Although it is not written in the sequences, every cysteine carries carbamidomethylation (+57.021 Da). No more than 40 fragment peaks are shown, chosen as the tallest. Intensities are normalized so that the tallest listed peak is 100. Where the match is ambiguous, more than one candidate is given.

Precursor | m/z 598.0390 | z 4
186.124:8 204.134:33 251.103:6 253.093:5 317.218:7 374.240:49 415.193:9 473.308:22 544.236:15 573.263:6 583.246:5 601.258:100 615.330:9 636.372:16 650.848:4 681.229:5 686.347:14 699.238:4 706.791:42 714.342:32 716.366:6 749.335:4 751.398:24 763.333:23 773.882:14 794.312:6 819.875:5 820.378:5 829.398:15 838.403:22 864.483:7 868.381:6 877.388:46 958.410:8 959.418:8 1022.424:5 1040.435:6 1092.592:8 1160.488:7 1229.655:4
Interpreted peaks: 186.124 -> y2-18, 204.134 -> y2, 253.093 -> internal-HD, 317.218 -> y3, 374.240 -> y4, 415.193 -> b3, 473.308 -> y5, 544.236 -> b4, 573.263 -> a5, 583.246 -> b5-18, 601.258 -> b5, 615.330 -> y11(2+), 636.372 -> y6, 650.848 -> y12(2+), 686.347 -> a6, 706.791 -> b12(2+), 714.342 -> b6, 716.366 -> y13(2+), 751.398 -> y7, 763.333 -> b13(2+), 773.882 -> y14(2+), 819.875 -> b14(2+), 820.378 -> b14(2+) isotope, 829.398 -> y15-18(2+), 838.403 -> y15(2+), 864.483 -> y8, 868.381 -> b15-18(2+), 877.388 -> b15(2+), 958.410 -> b8, 959.418 -> b8 isotope, 1092.592 -> y10, 1160.488 -> b10, 1229.655 -> y11
Candidates, best first:
1. REEEGIEDMAHDLLDYVGIGK	firm
Modified residues: none
Molecular formula: C102H161N27O37S
Cleavages seen: 17 of 20
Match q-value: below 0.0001
Protein match: ABC transporter ATP-binding protein (livG2, Q0K7B9)
Order taken from the database: R1-E3, G20-K21

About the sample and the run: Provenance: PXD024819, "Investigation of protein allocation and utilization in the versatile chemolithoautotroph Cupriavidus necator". Source species: Cupriavidus necator H16. Experimental condition: strain: H16 (DSM 428); genome: GCA_000009285.2; material: whole cells; setting: chemostat steady state; medium: minimal medium, ammonium limitation (fructose carbon source); dilution rate: 0.25 per hour. Proteins were proteolysed with trypsin. Acquisition details: instrument Q Exactive HF, fragmentation HCD.